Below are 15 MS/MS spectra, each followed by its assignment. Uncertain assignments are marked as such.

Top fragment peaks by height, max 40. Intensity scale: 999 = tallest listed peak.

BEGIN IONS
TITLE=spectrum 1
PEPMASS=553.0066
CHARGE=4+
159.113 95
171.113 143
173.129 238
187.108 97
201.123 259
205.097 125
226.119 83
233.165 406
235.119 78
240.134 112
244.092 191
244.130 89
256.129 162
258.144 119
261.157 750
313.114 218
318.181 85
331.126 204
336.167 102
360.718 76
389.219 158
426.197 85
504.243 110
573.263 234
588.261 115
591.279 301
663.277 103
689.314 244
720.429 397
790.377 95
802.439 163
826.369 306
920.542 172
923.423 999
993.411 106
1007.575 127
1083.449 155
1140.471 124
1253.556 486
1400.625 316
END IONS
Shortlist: no confident match

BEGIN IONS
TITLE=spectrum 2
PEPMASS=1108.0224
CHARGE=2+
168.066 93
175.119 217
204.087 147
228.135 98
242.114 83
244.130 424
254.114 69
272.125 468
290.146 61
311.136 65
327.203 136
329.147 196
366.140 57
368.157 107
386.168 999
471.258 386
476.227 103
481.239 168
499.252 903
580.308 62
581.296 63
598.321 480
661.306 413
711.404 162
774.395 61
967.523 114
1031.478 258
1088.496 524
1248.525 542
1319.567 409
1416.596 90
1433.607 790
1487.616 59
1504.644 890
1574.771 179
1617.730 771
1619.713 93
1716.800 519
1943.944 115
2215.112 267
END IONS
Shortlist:
1) D[Carbamidomethyl]VGGIVLANAC[Carbamidomethyl]GPC[Carbamidomethyl]IGQWDR, weak, 45%
2) [Carbamidomethyl]-DVGGIVLANAC[Carbamidomethyl]GPC[Carbamidomethyl]IGQWDR, very weak, 20%
Too few site-determining ions to place the modification firmly.
Peak annotations (first sequence): 175.12: y1, 290.15: y2, 476.23: y3, 661.31: y5, 774.40: y6, 1031.48: y8, 1088.50: y9, 1248.53: y10, 1319.57: y11, 1433.61: y12, 1504.64: y13, 1617.73: y14, 1716.80: y15, 272.13: b2, 329.15: b3, 386.17: b4, 499.25: b5, 598.32: b6, 711.40: b7, 967.52: b10, 1487.62: y13-NH3, 254.11: b2-H2O, 311.14: b3-H2O, 368.16: b4-H2O, 481.24: b5-H2O, 580.31: b6-H2O, 244.13: a2, 471.26: a5, 228.14: GGI internal, 327.20: VGGI internal

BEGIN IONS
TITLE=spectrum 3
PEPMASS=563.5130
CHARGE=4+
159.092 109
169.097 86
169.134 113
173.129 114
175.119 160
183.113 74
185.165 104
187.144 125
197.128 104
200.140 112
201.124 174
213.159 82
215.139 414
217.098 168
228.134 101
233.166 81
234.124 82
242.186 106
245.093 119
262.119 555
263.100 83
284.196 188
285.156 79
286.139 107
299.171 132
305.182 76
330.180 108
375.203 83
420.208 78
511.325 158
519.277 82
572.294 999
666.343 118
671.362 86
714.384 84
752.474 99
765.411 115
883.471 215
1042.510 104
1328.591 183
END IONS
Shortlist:
1) LGEHNINVLEGNEQFVDSAK with a calcium ion in place of two protons (+37.947 Da); the site is not settled, weak, 40%
Peak annotations: 305.18: y3, 420.21: y4, 519.28: y5, 666.34: y6, 1328.59: b12, 200.14: y2-H2O, 201.12: y2-NH3

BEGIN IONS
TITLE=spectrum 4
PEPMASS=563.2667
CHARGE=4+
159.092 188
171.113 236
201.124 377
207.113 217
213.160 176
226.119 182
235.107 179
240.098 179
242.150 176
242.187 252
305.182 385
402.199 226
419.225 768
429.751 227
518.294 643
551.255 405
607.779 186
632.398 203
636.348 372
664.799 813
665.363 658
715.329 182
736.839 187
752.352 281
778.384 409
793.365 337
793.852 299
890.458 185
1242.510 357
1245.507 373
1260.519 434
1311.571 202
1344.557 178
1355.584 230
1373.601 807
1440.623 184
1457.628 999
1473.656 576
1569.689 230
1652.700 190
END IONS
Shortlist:
1) LGEHNINVLEGNEQFVNSAK and a calcium ion in place of two protons (+37.947 Da), position not fixed by the fragments, strong, 90%
Peak annotations: 305.18: y3, 419.23: y4, 518.29: y5, 665.36: y6, 1260.52: y11, 1373.60: y12, 736.84: y13++, 171.11: b2, 551.26: b5, 778.38: b7, 607.78: b11++, 664.80: b12++, 1457.63: b13, 201.12: y2-NH3, 402.20: y4-NH3, 1242.51: y11-H2O, 1355.58: y12-H2O, 1569.69: y14-NH3, 1311.57: b12-NH3, 213.16: VL internal

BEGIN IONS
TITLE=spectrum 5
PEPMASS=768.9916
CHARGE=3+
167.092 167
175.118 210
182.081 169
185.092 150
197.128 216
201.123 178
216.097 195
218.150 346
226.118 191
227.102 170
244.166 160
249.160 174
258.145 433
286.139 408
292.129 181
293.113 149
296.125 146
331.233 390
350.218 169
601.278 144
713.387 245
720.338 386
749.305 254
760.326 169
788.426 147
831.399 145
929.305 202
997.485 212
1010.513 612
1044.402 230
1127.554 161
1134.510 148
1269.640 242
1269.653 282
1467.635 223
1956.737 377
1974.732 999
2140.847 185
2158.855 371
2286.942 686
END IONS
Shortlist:
1) [Carbamidomethyl]-EC[Carbamidomethyl]C[Carbamidomethyl]HGDLLEC[Carbamidomethyl]ADDRADLAK, very weak, 25%
2) EC[Carbamidomethyl]C[Carbamidomethyl]H[Carbamidomethyl]GDLLEC[Carbamidomethyl]ADDRADLAK, very weak, 10%
Too few site-determining ions to place the modification firmly.
Peak annotations (first sequence): 218.15: y2, 331.23: y3, 788.43: y7, 1134.51: y10, 831.40: y15++, 1974.73: b16, 1044.40: b17++, 2158.86: b18, 201.12: y2-NH3, 1956.74: b16-H2O, 2140.85: b18-H2O, 286.14: GDL internal

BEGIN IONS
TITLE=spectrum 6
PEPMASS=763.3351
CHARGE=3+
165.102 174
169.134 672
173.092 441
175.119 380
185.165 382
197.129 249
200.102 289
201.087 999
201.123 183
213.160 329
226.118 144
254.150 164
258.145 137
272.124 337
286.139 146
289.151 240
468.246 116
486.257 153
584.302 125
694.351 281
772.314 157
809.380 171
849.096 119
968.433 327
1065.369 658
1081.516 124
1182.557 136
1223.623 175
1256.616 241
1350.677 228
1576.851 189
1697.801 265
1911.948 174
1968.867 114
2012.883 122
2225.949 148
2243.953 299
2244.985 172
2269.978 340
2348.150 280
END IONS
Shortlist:
1) FQSSHHSTDITSLDQYVER + a calcium ion in place of two protons (+37.947 Da) (site open), weak, 40%
Peak annotations: 175.12: y1, 694.35: y5, 809.38: y6, 1223.62: y10, 1065.37: b9

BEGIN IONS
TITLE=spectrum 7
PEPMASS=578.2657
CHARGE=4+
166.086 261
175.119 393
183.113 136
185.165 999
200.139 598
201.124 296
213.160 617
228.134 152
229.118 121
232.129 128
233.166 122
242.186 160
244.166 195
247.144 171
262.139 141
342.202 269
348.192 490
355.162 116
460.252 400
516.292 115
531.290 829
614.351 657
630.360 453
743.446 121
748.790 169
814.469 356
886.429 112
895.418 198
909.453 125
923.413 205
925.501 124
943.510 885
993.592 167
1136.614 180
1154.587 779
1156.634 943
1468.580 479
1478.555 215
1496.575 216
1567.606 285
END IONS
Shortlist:
1) NIDDGTSDRPYSHALVAGIDR, carrying a calcium ion in place of two protons (+37.947 Da) at an undetermined site, weak, 40%
Peak annotations: 175.12: y1, 460.25: y4, 531.29: y5, 630.36: y6, 743.45: y7, 228.13: b2, 1496.58: b13, 748.79: b13++, 1567.61: b14, 1478.56: b13-H2O, 200.14: a2, 1468.58: a13

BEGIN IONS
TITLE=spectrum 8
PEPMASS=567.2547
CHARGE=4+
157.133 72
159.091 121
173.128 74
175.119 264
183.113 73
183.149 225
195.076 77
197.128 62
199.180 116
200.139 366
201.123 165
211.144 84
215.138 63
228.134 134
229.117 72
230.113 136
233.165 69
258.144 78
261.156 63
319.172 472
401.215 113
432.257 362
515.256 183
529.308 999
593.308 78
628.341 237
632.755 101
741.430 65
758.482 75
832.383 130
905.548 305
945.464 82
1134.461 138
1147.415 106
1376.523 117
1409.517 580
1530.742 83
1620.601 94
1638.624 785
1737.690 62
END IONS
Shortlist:
1) TQPYDVYDQVEFDVPIGSR with a calcium ion in place of two protons (+37.947 Da) (unlocalised), weak, 40%
Peak annotations: 175.12: y1, 319.17: y3, 432.26: y4, 529.31: y5, 230.11: b2, 1376.52: b11, 1638.62: b13, 1737.69: b14, 1620.60: b13-H2O, 183.15: PI-CO internal, 197.13: VP internal, 200.14: QV-CO internal, 201.12: VE-CO internal, 211.14: PI internal, 228.13: QV internal, 229.12: VE internal, 258.14: IGS internal

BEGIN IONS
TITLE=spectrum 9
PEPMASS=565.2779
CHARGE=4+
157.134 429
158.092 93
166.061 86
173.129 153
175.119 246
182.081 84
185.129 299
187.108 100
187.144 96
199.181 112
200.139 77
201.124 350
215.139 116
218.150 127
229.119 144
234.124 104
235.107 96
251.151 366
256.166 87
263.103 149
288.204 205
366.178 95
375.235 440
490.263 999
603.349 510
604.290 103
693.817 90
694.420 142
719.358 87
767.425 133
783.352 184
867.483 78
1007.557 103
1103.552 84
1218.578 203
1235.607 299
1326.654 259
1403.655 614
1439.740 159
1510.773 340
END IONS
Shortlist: no confident match

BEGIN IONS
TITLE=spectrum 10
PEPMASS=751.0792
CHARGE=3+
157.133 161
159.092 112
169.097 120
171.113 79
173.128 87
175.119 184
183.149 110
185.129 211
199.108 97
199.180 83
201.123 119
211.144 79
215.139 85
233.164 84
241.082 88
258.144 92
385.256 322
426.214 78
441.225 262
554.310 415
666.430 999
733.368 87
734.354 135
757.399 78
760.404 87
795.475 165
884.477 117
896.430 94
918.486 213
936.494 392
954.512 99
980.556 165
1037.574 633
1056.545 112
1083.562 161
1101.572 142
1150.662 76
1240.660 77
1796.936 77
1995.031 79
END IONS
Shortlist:
1) [Carbamidomethyl]-VFHLPTTTFIGGQEPALPLR, weak, 50%
2) VFH[Carbamidomethyl]LPTTTFIGGQEPALPLR, very weak, 20%
Too few site-determining ions to place the modification firmly.
Peak annotations (first sequence): 175.12: y1, 385.26: y3, 666.43: y6, 795.48: y7, 980.56: y9, 1037.57: y10, 1150.66: y11, 441.23: b3, 554.31: b4, 954.51: b8, 1101.57: b9, 936.49: b8-H2O, 1083.56: b9-H2O, 157.13: AL-CO internal, 169.10: PA internal, 171.11: IG internal, 183.15: LP-CO internal, 185.13: AL internal, 199.11: PT internal, 211.14: LP internal

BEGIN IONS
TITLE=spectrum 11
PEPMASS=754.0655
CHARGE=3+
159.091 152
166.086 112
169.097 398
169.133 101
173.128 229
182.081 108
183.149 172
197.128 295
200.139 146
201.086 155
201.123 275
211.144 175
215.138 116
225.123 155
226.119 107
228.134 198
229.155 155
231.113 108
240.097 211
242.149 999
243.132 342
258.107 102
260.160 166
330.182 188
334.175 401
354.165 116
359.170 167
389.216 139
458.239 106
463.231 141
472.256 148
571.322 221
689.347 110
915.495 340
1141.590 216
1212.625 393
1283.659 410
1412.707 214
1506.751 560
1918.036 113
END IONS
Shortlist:
1) MVGGIAQIIAAQ[Deamidated]EEM[Oxidation]LRKER, very weak, 30%
Peak annotations: 689.35: y11++, 231.11: b2, 458.24: b5, 1283.66: b13, 1412.71: b14, 571.32: y4-NH3

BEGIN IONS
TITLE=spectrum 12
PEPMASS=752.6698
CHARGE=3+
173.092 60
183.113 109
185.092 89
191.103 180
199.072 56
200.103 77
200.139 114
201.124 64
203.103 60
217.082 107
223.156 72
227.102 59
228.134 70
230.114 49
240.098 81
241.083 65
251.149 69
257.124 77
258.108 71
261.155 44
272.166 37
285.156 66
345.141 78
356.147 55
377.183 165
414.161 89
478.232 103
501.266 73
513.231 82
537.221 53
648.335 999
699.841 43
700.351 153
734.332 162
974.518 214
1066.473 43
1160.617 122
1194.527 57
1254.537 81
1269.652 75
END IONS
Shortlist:
1) AAC[Carbamidomethyl]EQLHQQQQQQQEETTA, weak, 60%
Peak annotations: 191.10: y2, 1066.47: b9, 1194.53: b10, 173.09: y2-H2O

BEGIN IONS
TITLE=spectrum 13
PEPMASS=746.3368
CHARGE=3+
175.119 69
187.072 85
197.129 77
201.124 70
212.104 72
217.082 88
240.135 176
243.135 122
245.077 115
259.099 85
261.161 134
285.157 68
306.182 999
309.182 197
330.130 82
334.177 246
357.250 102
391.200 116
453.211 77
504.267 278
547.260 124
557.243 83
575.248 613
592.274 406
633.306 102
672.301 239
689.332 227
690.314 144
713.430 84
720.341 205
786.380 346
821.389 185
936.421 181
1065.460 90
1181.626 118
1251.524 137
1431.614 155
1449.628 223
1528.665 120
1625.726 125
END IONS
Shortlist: no reliable match

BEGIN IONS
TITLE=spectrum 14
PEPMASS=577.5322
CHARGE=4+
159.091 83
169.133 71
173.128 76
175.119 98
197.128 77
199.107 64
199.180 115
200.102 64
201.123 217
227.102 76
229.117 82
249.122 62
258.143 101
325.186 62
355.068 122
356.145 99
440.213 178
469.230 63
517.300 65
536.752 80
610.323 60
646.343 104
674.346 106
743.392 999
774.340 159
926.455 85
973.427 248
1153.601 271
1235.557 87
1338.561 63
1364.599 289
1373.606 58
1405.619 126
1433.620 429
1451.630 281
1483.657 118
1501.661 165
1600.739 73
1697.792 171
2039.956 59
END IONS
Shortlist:
1) LGPGGLDPVEVYESLPEELQK with a calcium ion in place of two protons (+37.947 Da); the site is not settled, strong, 90%
Peak annotations: 517.30: y4, 646.34: y5, 743.39: y6, 1501.66: y12, 1600.74: y13, 1697.79: y14, 2039.96: y18, 325.19: b4, 610.32: b7, 973.43: b10, 1235.56: b12, 1364.60: b13, 1451.63: b14, 258.14: y2-NH3, 1483.66: y12-H2O, 1433.62: b14-H2O, 169.13: PV-CO internal, 173.13: SL-CO internal, 197.13: PV internal, 199.11: PE-CO internal, 201.12: SL internal, 227.10: PE internal, 229.12: LD internal, 356.15: PEE internal, 440.21: PGGLD internal, 469.23: LPEE internal

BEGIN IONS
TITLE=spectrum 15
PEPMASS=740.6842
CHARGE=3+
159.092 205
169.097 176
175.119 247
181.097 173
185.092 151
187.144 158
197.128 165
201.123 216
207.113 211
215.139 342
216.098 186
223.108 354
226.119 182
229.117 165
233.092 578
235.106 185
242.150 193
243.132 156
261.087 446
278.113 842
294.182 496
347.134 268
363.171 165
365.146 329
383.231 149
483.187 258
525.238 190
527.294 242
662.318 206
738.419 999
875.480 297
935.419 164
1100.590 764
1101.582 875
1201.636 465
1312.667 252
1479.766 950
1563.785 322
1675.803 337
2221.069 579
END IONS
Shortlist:
1) YNSYQ[Deamidated]SFQTPQHPSFLFK, weak, 60%
2) YNSYQSFQ[Deamidated]TPQHPSFLFK, very weak, 20%
Too few site-determining ions to place the modification firmly.
Peak annotations (first sequence): 294.18: y2, 738.42: y6, 875.48: y7, 1100.59: y9, 1201.64: y10, 1563.79: y13, 278.11: b2, 365.15: b3, 1312.67: y11-NH3, 1675.80: y14-NH3, 261.09: b2-NH3, 347.13: b3-H2O, 185.09: PS internal, 207.11: SF-CO internal, 226.12: PQ internal, 235.11: SF internal

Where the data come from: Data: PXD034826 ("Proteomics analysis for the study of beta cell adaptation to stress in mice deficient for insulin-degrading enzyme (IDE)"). Sample from Mus musculus. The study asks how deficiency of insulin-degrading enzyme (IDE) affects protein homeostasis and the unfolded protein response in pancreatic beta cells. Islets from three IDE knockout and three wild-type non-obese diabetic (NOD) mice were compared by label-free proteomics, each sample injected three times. Protease used: trypsin. The instrument was timsTOF. Note that fragments of known charge are reported as if singly charged.